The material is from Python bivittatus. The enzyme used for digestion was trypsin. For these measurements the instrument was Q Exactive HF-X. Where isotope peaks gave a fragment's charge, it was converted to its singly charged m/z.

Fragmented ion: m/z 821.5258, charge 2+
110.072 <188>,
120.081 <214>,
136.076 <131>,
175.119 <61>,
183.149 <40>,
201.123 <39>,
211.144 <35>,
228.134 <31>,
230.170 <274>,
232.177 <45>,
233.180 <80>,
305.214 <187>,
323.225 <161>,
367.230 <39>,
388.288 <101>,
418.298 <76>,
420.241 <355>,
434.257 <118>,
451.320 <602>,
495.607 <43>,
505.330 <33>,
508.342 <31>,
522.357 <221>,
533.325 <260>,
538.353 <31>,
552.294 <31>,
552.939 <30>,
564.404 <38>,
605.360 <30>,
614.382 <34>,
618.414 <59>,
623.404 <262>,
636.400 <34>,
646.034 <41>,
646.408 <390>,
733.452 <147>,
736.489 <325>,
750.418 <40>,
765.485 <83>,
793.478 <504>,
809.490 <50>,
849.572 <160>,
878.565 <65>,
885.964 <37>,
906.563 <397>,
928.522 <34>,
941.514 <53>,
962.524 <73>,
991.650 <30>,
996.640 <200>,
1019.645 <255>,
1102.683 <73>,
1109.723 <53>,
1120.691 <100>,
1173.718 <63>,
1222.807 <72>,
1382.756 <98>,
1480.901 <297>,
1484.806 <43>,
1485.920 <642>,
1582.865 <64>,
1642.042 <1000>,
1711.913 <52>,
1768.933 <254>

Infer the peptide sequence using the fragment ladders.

A precursor at m/z 821.5258 with charge 2+ means a neutral mass of 1641.037 Da.

y series, C-terminal end first, starting from the mass of water plus a proton (19.018):
y1 451.320: +432.302 = K(+304.21)
y2 522.357: +71.037 = A
y3 623.404: +101.047 = T
y4 736.489: +113.085 = L/I
y5 849.572: +113.083 = L/I
y6 996.640: +147.068 = F
y7 1109.723: +113.083 = L/I
y8 1222.807: +113.084 = L/I
Remainder from the last y ion to MH+: 419.24 = D with the terminal +304.21

b-ion ladder, read starting at the N-terminus, from a single proton (1.007):
b1 420.241: +419.234 = D with the terminal +304.21
b2 533.325: +113.084 = L/I
b3 646.408: +113.083 = L/I
b4 793.478: +147.070 = F
b5 906.563: +113.085 = L/I
b6 1019.645: +113.082 = L/I
b7 1120.691: +101.046 = T
MH+ less water exceeds the last b ion by 503.34, corresponding to a gap that may be A + K(+304.21) (this step gives no order)

The sequence assigned to this spectrum is (+304.21)-DLLFILTAK(+304.21), and its computed mass is 1641.036 Da. The ladders do not distinguish L from I.

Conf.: 99%
Fragment ions:
- 120.08: imm F
- 305.21: cleaved tag
- 420.24: b1
- 451.32: y1
- 505.33: a2
- 522.36: y2
- 533.33: b2
- 618.41: a3
- 623.40: y3
- 646.41: b3
- 736.49: y4
- 765.49: a4
- 793.48: b4
- 849.57: y5
- 878.57: a5
- 906.56: b5
- 991.65: a6
- 996.64: y6
- 1019.65: b6
- 1102.68: b7-H2O
- 1109.72: y7
- 1120.69: b7
- 1173.72: b8-H2O
- 1222.81: y8
- 1642.04: parent